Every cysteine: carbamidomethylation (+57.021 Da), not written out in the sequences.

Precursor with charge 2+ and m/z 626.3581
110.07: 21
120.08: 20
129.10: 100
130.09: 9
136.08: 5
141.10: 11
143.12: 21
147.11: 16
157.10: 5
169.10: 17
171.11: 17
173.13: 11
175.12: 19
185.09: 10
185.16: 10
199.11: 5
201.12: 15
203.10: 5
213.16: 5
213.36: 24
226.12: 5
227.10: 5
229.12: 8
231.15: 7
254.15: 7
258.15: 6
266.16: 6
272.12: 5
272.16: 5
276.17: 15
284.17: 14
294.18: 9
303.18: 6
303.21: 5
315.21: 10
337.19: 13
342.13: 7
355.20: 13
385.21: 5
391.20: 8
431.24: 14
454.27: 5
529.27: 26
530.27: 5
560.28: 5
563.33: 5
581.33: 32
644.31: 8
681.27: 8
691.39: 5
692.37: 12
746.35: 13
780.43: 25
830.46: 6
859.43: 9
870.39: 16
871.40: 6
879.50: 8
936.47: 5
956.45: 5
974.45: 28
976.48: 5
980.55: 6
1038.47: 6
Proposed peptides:
- GLTTVAQPSLHK - very high
Chemical formula: C55H94N16O17; Theoretical neutral mass: 1250.6983 Da; Precursor error: +2.7 ppm; Cleavages seen: 8 of 11; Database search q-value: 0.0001; Protein: HTH-type transcriptional regulator Rv3575c (Rv3575c, P96857); Location: 312-323; Neutral mass: 1250.702 Da; Order not fixed by the main ion series: G1-L2, P8-L10
Ion assignments:
110.07: 21 = Imm-H
120.08: 20 = n/a
129.10: 100 = y(1)-H2O
130.09: 9 = y(1)-NH3
136.08: 5 = n/a
141.10: 11 = n/a
143.12: 21 = a(2)
147.11: 16 = y(1)
157.10: 5 = n/a
169.10: 17 = n/a
171.11: 17 = b(2)
173.13: 11 = n/a
175.12: 19 = n/a
185.09: 10 = n/a
185.16: 10 = n/a
199.11: 5 = n/a
201.12: 15 = n/a
203.10: 5 = n/a
213.16: 5 = n/a
213.36: 24 = n/a
226.12: 5 = n/a
227.10: 5 = n/a
229.12: 8 = n/a
231.15: 7 = n/a
254.15: 7 = b(3)-H2O
258.15: 6 = n/a
266.16: 6 = n/a
272.12: 5 = n/a
272.16: 5 = b(3)
276.17: 15 = n/a
284.17: 14 = y(2)
294.18: 9 = n/a
303.18: 6 = n/a
303.21: 5 = n/a
315.21: 10 = n/a
337.19: 13 = n/a
342.13: 7 = n/a
355.20: 13 = y(6)²⁺
385.21: 5 = n/a
391.20: 8 = n/a
431.24: 14 = y(8)-H2O²⁺
454.27: 5 = b(5)-H2O
529.27: 26 = n/a
530.27: 5 = n/a
560.28: 5 = n/a
563.33: 5 = y(5)-H2O
581.33: 32 = y(5)
644.31: 8 = n/a
681.27: 8 = n/a
691.39: 5 = y(6)-H2O
692.37: 12 = y(6)-NH3
746.35: 13 = n/a
780.43: 25 = y(7)
830.46: 6 = n/a
859.43: 9 = n/a
870.39: 16 = n/a
871.40: 6 = n/a
879.50: 8 = y(8)
936.47: 5 = n/a
956.45: 5 = n/a
974.45: 28 = n/a
976.48: 5 = n/a
980.55: 6 = y(9)
1038.47: 6 = n/a

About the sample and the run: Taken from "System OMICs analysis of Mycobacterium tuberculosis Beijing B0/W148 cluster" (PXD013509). The sample was taken from Mycobacterium tuberculosis. The sample: material: cells; medium: Middlebrook 7H9 with OADC; extract: whole-cell lysate, in-gel trypsin digest. The peptides result from digestion with trypsin. The spectra were recorded on Q Exactive.